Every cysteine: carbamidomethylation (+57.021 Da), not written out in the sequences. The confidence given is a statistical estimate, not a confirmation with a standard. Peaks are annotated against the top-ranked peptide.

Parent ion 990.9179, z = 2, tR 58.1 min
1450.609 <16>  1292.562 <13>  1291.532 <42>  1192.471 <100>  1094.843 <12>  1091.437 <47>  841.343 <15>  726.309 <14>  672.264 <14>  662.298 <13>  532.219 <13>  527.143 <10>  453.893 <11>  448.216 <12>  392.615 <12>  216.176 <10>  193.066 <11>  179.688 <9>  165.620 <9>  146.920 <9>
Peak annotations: 448.216 (y4), 726.309 (y6), 841.343 (y7), 1091.437 (y9), 1192.471 (y10), 1291.532 (y11), 532.219 (b5)
Potential peptides:
- VTDTDGTVTSYDYDSEGR | fairly confident, 90%
Mods: none
Molecular formula: C81H121N21O37
Precursor mass error: -1.0 ppm
Intensity explained: 62%
Cleavages seen: 7 of 17
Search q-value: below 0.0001
Measured neutral mass: 1979.821 Da

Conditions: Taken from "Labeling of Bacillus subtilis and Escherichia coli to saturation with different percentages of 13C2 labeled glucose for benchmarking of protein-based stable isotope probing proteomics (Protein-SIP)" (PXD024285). Organisms in this study: Escherichia coli and Bacillus subtilis subsp. subtilis 6051-HGW. Experimental condition: strain: ATCC 6051; material: cells; medium: Bacillus minimal medium with glucose; treatment: glucose-2-13C labeling; dose: 0% 13C2 glucose (natural abundance). The protease here was trypsin. Instrument = Q Exactive Plus; fragmentation = HCD.